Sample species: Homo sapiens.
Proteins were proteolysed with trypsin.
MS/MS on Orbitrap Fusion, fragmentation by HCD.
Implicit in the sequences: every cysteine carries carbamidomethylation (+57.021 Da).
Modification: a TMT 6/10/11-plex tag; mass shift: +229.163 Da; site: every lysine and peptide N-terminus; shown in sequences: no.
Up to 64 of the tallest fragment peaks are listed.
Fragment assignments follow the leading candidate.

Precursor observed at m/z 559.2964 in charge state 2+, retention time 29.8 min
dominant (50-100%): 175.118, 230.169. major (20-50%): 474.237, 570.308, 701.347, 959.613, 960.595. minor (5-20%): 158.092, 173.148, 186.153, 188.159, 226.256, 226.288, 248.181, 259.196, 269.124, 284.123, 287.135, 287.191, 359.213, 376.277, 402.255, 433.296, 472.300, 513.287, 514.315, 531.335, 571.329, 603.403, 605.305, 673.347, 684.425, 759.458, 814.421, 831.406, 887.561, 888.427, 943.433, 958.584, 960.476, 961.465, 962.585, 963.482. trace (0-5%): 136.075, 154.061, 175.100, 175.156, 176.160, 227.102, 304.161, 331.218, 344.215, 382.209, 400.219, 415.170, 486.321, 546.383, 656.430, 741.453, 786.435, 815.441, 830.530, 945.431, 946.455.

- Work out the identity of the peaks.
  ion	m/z
y1-NH3	158.092
y1	175.118
cleaved tag	230.169
a1	259.196
internal-PEG	284.123
y2-NH3	287.135
b1	287.191
y2	304.161
y3-NH3	400.219
b3	513.287
b4	570.308
y5	605.305
b5	701.347
a6	786.435
b6	814.421
y7	831.406

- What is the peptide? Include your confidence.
  GPEGMLER - high

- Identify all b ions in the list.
  b1, b3, b4, b5 and b6.

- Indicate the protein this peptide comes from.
  Intracellular hyaluronan-binding protein 4 (HABP4, Q5JVS0), residues 135 to 142.